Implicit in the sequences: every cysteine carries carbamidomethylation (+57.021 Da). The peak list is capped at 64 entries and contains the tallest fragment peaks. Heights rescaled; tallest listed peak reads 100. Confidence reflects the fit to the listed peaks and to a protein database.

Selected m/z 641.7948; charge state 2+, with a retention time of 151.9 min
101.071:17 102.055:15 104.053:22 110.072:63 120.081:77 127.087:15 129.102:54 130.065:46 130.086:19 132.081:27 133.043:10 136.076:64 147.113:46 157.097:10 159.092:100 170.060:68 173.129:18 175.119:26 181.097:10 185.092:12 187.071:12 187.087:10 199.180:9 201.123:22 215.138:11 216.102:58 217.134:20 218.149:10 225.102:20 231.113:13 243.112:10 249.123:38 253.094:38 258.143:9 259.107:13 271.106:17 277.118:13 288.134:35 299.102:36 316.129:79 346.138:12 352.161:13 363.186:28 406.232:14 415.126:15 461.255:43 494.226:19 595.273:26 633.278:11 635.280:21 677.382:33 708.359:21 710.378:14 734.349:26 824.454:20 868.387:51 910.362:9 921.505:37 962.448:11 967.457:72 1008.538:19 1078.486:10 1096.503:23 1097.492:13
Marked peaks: y(1) +K = 147.113 | y(3) +SE = 363.186 | y(4) +M = 494.226 | y(5) +T = 595.273 | y(6) +L = 708.359 | y(7) +C = 868.387 | y(8) +V = 967.457 | y(9) +E = 1096.503 | b(2) +WE = 316.129 | y(1)-H2O = 129.102 | y(1)-NH3 = 130.086 | y(2)-H2O = 258.143 | y(9)-H2O = 1078.486 | a(2) = 288.134 | parent-NH3++ = 633.278 | imm(E) = 102.055 | imm(M) = 104.053 | imm(C(cam)) = 133.043 | imm(W) = 159.092
Peptide: WEVCLTMSEK (0.99)
Chemical formula: C55H87N13O18S2; Precursor error: +1.3 ppm; Share of listed intensity explained: 37%; Bonds covered: 8 of 9; Protein: DNA topoisomerase 2-alpha (TOP2A, P11388); Protein positions: 297-306; Organism: Homo sapiens; Precursor neutral mass: 1281.575 Da; Residues whose order the peaks leave open: S8-E9

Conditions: The sample analysed here came from Homo sapiens. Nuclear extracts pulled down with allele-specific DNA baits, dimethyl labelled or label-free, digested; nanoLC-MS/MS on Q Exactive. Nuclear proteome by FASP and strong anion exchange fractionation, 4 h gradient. The sample: strain: LoVo. The enzyme used for digestion was trypsin. Fragmentation type: HCD.